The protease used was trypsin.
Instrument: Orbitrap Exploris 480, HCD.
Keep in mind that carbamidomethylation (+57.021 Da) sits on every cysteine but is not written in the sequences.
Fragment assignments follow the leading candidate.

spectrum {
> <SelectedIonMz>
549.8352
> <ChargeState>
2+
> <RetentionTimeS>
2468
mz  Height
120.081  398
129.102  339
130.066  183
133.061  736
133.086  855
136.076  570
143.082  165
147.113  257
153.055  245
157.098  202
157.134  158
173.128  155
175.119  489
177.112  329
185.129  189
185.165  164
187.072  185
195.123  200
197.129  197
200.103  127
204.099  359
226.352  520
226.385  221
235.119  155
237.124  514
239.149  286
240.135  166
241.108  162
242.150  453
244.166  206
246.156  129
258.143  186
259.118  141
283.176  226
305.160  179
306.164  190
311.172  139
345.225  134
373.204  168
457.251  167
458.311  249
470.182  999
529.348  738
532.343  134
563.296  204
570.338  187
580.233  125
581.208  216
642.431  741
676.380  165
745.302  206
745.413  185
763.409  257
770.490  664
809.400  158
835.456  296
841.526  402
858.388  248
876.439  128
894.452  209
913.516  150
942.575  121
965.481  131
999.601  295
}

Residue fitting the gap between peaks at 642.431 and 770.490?
The gap equals 128.059 and corresponds to glutamine (Q), which has a residue mass of 128.059.

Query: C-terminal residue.
Arginine, i.e. R.

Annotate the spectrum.
175.119 is y(1) | 246.156 is y(2) | 345.225 is y(3) | 458.311 is y(4) | 529.348 is y(5) | 642.431 is y(6) | 770.490 is y(7) | 841.526 is y(8) | 942.575 is y(9) | 999.601 is y(10) | 157.098 is b(2) | 258.143 is b(3) | 240.135 is b(3)-H2O | 311.172 is b(4)-H2O | 129.102 is a(2)

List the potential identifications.
VGTAQLALVAR (0.99)

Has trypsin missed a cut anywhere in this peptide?
No missed cleavages.

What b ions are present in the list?
b2 and b3.

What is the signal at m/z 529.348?
Ion: y(5). m/z: 529.348. Corresponds to the last 5 residues (ALVAR), charge 1+.

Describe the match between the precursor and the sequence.
theoretical_mz=549.8351; error=+0.1 ppm.